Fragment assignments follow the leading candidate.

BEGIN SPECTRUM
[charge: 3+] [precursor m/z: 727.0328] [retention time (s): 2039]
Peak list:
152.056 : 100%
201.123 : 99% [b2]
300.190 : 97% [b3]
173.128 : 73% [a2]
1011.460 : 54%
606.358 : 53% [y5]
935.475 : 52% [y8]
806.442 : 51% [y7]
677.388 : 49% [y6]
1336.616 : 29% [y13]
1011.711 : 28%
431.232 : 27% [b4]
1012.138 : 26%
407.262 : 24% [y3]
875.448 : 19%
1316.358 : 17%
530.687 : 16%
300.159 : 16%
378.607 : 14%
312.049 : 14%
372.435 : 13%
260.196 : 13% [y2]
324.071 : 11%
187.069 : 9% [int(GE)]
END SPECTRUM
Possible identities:
1. SIVMIGEIGGSAEEEAAQFLK - good, 90%
PTMs: none
Calculated monoisotopic mass: 2178.0878 Da
Explained intensity: 64%
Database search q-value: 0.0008
Source protein: Succinate--CoA ligase [ADP-forming] subunit alpha (sucD, A0A0H3C3C4)
Neutral mass: 2178.077 Da
Order taken from the database: S1-I2, I5-I8, G9-E13, A17-Q18, L20-K21

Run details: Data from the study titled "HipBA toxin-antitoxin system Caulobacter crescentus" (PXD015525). Taxon: Caulobacter vibrioides NA1000. Proteins were proteolysed with trypsin. Mass spectrometer Q Exactive, fragmentation HCD.